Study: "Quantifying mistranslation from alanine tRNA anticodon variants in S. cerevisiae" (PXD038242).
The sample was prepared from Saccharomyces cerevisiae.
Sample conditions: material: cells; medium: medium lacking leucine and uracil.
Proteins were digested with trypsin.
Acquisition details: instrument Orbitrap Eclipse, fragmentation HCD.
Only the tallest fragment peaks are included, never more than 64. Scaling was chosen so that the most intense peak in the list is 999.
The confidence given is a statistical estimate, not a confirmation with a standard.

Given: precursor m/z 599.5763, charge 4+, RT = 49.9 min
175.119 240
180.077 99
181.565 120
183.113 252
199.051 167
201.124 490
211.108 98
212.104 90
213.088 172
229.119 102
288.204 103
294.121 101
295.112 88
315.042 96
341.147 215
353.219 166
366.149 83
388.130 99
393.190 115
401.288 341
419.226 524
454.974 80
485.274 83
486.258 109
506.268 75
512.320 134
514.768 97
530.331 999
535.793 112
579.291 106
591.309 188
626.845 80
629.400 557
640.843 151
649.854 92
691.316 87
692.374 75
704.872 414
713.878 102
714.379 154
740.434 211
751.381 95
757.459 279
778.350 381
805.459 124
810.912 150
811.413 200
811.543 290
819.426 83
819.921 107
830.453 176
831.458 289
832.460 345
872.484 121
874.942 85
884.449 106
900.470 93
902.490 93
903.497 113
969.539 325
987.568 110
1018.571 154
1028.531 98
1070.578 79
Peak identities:
175.119 → y1
201.124 → a2
211.108 → b2-H2O
213.088 → PD internal
229.119 → b2
288.204 → y2
341.147 → QPD internal
401.288 → y3
485.274 → y8++
512.320 → y4-H2O
530.331 → y4
591.309 → b10-H2O++
629.400 → y5
640.843 → b11-H2O++
649.854 → b11++
704.872 → b12-H2O++
713.878 → b12++
714.379 → b12++ isotope
740.434 → y6-NH3
757.459 → y6
810.912 → b14-H2O++
811.413 → b14-H2O++ isotope
819.921 → b14++
872.484 → y7
874.942 → b15-H2O++
969.539 → y8
Peptide: EVGIQEVHHK[+42.0106]VQPDQVELIR
Estimated confidence: 99%
Modified residues: acetylation on K10
Monoisotopic mass: 2394.2656 Da
Share of listed intensity explained: 53%
Taxon: Saccharomyces cerevisiae